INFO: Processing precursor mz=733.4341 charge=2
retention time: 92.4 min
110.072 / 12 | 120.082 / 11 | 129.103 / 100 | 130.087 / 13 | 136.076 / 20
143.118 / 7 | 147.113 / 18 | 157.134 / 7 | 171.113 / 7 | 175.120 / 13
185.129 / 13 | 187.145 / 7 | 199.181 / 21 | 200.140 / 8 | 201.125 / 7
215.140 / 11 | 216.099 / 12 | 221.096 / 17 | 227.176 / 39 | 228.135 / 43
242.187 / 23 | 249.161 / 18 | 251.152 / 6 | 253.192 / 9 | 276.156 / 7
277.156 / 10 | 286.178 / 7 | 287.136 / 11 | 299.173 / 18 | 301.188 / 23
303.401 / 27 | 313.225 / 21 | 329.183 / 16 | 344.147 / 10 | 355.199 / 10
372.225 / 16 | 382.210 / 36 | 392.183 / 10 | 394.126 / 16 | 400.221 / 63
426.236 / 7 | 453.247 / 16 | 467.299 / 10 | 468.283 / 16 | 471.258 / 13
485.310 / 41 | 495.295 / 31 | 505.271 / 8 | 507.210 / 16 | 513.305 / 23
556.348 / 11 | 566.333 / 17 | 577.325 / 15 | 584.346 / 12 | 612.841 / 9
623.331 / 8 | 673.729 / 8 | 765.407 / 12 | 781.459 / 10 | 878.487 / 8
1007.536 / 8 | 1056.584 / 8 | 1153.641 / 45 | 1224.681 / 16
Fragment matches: y1 +K = 147.113 | y2 +E = 276.156 | y7 = 781.459 | y10 +GFA = 1056.584 | y11 +P = 1153.641 | y11++ = 577.325 | y12 +A = 1224.681 | y12++ = 612.841 | b2 +IK = 242.187 | b3 +A = 313.225 | b5 +PG = 467.299 | b9++ = 468.283 | y1-H2O = 129.103 | y1-NH3 = 130.087 | y5-H2O = 513.305 | int. PGFAHL = 623.331 | H immonium = 110.072 | F immonium = 120.082
Peptide call: IKAPGFAHLAALEK - very strong
Modified residues: none; Chemical formula: C69H112N18O17; Mass error: +5.7 ppm; Bonds covered: 8 of 13; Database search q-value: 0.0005; Protein: Complex I-49kD (ND-49, Q9V4E0); Residues: 429-442; Protein's organism: Drosophila melanogaster; Stretches of unproven order: I1-K2, F6-A7, H8-L9, A10-L12

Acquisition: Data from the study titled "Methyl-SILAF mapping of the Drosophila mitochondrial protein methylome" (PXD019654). Species: Drosophila melanogaster. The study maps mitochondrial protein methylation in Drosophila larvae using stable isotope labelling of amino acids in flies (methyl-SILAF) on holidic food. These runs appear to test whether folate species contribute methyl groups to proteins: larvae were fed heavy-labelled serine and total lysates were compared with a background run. Protease used: trypsin. Fragmentation was carried out by HCD.